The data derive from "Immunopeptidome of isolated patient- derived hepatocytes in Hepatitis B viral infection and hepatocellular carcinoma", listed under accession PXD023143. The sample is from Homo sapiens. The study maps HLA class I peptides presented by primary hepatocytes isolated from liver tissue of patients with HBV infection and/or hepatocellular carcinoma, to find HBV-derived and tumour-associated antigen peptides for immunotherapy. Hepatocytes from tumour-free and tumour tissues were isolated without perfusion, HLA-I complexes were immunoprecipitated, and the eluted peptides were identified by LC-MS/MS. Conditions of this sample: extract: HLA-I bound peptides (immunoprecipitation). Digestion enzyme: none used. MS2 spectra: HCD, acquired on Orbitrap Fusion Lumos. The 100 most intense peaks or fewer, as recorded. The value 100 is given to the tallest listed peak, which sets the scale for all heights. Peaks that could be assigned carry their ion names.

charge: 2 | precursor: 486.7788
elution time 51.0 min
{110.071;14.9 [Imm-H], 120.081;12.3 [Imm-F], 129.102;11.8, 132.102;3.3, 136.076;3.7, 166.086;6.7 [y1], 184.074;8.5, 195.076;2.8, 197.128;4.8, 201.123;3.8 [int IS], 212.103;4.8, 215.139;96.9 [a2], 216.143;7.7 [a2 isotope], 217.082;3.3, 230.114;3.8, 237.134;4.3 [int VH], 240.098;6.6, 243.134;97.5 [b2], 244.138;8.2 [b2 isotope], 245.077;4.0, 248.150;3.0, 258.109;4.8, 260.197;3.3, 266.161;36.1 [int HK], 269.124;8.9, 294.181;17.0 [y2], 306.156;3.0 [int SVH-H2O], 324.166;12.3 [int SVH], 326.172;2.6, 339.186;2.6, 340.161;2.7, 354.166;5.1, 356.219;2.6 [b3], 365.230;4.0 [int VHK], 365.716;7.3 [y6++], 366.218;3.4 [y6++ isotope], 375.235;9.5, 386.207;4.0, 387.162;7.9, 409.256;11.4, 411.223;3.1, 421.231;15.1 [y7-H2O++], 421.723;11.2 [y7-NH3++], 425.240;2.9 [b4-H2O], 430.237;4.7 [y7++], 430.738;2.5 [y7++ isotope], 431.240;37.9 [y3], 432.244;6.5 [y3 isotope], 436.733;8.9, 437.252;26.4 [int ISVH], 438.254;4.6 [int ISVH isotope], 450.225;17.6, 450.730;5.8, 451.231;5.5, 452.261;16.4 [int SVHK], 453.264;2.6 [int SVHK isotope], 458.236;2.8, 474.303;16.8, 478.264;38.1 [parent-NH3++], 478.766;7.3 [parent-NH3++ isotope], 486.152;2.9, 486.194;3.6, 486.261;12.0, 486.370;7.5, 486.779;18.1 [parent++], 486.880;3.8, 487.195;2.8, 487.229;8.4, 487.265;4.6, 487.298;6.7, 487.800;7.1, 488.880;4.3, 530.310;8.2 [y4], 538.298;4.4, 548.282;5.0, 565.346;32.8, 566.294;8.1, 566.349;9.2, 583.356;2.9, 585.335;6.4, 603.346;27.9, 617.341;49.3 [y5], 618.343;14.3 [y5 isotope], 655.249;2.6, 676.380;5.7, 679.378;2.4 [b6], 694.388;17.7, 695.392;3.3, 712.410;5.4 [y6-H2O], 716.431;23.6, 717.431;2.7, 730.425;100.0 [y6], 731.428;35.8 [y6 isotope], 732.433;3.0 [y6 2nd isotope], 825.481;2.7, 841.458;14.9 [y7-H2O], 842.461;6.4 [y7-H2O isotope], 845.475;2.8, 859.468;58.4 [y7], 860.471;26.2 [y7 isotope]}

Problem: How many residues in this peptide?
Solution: 8 residues long.

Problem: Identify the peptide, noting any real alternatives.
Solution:
1. IEISVHKF (confidence 99%)
Probably co-isolated: QEIEVSRL [z=2] - 132.102 [y1], 258.109 [b2], 375.235 [y3], 474.303 [y4], 603.346 [y5], 716.431 [y6], 845.475 [y7]